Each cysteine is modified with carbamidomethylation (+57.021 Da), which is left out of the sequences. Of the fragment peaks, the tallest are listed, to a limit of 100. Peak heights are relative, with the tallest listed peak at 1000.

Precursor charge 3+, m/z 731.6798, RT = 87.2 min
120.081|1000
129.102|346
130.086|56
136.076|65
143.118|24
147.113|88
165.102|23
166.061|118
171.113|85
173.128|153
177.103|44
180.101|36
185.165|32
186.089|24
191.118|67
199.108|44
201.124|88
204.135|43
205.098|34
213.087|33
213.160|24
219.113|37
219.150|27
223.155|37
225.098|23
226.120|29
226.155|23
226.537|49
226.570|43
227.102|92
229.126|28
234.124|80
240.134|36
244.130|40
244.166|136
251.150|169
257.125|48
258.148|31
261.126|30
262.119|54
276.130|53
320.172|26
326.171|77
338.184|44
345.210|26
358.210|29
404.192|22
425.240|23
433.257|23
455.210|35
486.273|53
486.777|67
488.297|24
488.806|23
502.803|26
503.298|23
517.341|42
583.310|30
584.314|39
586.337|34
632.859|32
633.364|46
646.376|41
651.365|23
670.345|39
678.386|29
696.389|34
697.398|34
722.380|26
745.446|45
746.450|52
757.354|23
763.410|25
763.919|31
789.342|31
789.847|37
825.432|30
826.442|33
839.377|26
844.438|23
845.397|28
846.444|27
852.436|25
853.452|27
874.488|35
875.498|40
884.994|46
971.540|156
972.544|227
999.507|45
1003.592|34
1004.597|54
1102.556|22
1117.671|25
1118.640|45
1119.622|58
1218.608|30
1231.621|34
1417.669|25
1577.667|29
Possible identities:
  IGAGAFVCGEETALM[Oxidation]HSIEGK (0.90)
Formula: C93H149N25O32S2 | Theoretical neutral mass: 2192.0242 Da | Error: -3.0 ppm | Matched intensity: 35% | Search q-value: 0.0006 | Protein: NADH:ubiquinone oxidoreductase, NADH-binding (51 kD) subunit (Ferpe_1118, H9UCH6) | Taxon: Fervidobacterium pennivorans | Measured neutral mass: 2192.018 Da
Annotation: 147.113 y1; 204.135 y2; 670.345 y6; 1102.556 y10; 1231.621 y11; 1417.669 y13; 1577.667 y14; 789.342 y14++; 171.113 b2; 129.102 y1-H2O; 130.086 y1-NH3; 258.148 y5-H2O++; 757.354 y14-CH4SO++; 143.118 a2; 186.089 GAG internal; 257.125 GAGA internal; 320.172 HSI-H2O internal; 338.184 HSI internal; 120.081 Imm-F; 789.847 y14++ isotope

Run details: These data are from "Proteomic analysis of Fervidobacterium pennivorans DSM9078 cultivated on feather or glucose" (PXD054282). In terms of species, the sample is from Fervidobacterium pennivorans DSM 9078. The sample: strain: DSM 9078; genome: CP003260. Peptides were generated by digestion with trypsin. These spectra were measured on Orbitrap Exploris 480.